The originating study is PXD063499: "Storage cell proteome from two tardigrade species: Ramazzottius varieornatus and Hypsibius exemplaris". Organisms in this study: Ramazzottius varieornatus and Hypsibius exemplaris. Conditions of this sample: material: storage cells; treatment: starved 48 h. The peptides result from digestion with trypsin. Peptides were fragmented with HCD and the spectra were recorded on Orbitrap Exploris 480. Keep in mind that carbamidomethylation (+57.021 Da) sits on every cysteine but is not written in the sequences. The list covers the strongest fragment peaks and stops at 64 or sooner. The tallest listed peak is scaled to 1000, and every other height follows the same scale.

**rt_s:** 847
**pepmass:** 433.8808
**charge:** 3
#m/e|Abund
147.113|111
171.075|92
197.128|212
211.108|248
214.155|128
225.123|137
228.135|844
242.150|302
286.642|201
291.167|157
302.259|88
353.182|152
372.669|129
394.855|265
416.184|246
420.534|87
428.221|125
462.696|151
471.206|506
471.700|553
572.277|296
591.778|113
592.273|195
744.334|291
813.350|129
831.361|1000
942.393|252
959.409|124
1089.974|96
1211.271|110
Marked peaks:
* 147.113 = y1 +K
* 291.167 = y3 +GS
* 428.221 = y4 +H
* 572.277 = y6 +GS
* 286.642 = y6²⁺
* 744.334 = y8 +GD
* 372.669 = y8²⁺
* 831.361 = y9 +S
* 416.184 = y9²⁺
* 959.409 = y10 +Q
* 228.135 = b2 +VQ
* 813.350 = y9-H2O
* 942.393 = y10-NH3
* 471.206 = y10-H2O²⁺
* 471.700 = y10-NH3²⁺
* 591.778 = y12-H2O²⁺
* 592.273 = y12-NH3²⁺
* 211.108 = b2-NH3
* 214.155 = int(QI-CO)
* 242.150 = int(QI)
Peptide candidates:
* VQIQSGDGSHGSK (prob. 99%)
Mods: none
Precursor mass error: -0.7 ppm
Explained intensity: 81%
Bonds covered: 8 of 12
Stretches of unproven order: V1-Q2, G6-D7, G8-S9, G11-S12